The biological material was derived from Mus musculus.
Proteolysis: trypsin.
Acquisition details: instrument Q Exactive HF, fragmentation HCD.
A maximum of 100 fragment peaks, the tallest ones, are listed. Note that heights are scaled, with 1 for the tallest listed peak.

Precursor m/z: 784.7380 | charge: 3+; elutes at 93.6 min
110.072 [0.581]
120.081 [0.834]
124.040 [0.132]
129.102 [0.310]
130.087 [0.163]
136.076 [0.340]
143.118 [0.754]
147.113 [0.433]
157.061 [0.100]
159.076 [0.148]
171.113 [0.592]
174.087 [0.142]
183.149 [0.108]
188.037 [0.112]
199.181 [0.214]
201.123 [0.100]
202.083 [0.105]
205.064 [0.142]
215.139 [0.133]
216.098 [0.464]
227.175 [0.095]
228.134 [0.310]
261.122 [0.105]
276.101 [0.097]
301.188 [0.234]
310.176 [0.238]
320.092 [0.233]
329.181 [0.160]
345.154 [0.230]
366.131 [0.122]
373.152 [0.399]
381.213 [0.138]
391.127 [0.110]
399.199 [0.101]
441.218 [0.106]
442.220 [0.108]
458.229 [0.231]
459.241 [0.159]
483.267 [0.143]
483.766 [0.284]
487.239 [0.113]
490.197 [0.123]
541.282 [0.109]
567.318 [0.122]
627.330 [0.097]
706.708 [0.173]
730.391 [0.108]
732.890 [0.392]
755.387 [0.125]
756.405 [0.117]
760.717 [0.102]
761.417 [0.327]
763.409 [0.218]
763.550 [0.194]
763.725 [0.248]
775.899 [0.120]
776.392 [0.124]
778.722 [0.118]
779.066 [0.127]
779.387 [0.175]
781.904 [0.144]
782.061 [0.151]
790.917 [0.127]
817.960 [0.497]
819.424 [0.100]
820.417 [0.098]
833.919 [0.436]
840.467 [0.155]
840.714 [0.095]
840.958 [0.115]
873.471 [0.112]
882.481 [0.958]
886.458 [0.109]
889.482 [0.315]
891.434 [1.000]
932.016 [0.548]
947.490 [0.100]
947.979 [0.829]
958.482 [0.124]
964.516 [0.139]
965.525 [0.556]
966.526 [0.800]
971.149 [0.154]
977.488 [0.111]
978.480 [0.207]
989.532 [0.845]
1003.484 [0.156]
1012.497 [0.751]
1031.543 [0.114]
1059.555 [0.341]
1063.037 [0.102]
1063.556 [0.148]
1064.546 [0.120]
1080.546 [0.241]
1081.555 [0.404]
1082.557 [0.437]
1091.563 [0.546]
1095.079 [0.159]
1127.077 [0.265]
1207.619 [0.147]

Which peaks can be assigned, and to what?
147.11 is y1 | 310.18 is y2 | 381.21 is y3 | 567.32 is y5 | 761.42 is y13^2+ | 817.96 is y14^2+ | 882.48 is y15^2+ | 932.02 is y16^2+ | 989.53 is y17^2+ | 1091.56 is y19^2+ | 1127.08 is y20^2+ | 171.11 is b2 | 228.13 is b3 | 490.20 is b5 | 129.10 is y1-18 | 130.09 is y1-17 | 873.47 is y15-18^2+ | 1059.56 is y19-64^2+ | 1082.56 is y19-18^2+ | 1095.08 is y20-64^2+ | 143.12 is a2 | 763.41 is p-64^3+ | 779.07 is p-17^3+ | 276.10 is internal-AGM[Oxidation] | 320.09 is internal-GM[Oxidation]D | 391.13 is internal-AGM[Oxidation]D | 136.08 is imm Y

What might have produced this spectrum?
VAGM[Oxidation]DVELTVEERNLLSVAYK (fairly confident)

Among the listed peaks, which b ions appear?
b2, b3 and b5.

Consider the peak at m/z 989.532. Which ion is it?
m/z 989.532 represents y17^2+, namely the last 17 residues (DVELTVEERNLLSVAYK), charge 2+.